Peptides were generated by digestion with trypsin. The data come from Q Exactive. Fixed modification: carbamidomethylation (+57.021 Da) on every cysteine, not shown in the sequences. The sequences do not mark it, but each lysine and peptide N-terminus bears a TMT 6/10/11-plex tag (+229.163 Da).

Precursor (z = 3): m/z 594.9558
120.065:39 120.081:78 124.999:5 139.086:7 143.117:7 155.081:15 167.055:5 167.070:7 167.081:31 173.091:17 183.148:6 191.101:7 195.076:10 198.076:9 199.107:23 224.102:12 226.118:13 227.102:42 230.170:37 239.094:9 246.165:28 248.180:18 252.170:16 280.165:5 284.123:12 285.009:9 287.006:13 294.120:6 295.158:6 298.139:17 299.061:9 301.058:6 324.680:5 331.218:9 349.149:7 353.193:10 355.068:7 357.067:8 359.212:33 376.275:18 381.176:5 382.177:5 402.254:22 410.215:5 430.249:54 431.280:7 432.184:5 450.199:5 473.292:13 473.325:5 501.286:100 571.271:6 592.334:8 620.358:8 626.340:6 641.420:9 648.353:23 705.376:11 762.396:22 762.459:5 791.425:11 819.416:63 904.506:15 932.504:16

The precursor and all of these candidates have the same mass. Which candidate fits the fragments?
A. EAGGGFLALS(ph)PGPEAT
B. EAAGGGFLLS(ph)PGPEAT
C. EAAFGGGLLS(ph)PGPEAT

Answer C: EAAFGGGLLS(ph)PGPEAT.

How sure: 99%
Fragment annotation:
- y1, 120.065
- imm F, 120.081
- PG internal, 155.081
- y2-H2O, 173.091
- y2, 191.101
- PE-CO internal, 199.107
- PE internal, 227.102
- whole tag, 230.170
- GPE internal, 284.123
- PEA internal, 298.139
- a1, 331.218
- b1, 359.212
- PGPE internal, 381.176
- a2, 402.254
- b2, 430.249
- a3, 473.292
- b3, 501.286
- y6, 571.271
- a4, 620.358
- b4, 648.353
- b5, 705.376
- b6, 762.396
- a7, 791.425
- b7, 819.416
- a8, 904.506
- b8, 932.504